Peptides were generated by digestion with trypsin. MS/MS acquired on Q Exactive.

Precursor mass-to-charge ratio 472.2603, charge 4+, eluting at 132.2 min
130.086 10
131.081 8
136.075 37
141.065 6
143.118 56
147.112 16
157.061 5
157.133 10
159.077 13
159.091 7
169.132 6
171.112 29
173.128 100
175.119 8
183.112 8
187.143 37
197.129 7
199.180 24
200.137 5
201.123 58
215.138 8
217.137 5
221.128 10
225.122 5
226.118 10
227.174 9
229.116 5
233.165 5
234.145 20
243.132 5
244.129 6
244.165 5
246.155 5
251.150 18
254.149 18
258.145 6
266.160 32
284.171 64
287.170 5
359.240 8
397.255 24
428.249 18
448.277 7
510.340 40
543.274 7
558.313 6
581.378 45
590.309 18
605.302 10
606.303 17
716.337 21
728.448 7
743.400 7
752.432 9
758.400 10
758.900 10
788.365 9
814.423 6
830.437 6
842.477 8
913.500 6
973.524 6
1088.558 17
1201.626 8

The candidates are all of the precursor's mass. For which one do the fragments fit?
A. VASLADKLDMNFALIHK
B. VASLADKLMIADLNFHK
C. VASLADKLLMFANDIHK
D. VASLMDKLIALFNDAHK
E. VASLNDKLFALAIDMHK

Answer: A

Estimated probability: 0.99
Assignments: {"y1-NH3": 130.086, "a2": 143.118, "y1": 147.112, "b2": 171.112, "b3": 258.145, "y2-H2O": 266.160, "y2": 284.171, "y3": 397.255, "internal LADK": 428.249, "y4": 510.340, "y5": 581.378, "y6": 728.448, "y13^2+": 758.400, "y13^2+ isotope": 758.900, "y7": 842.477, "b9": 913.500, "y8": 973.524, "y9": 1088.558, "y10": 1201.626}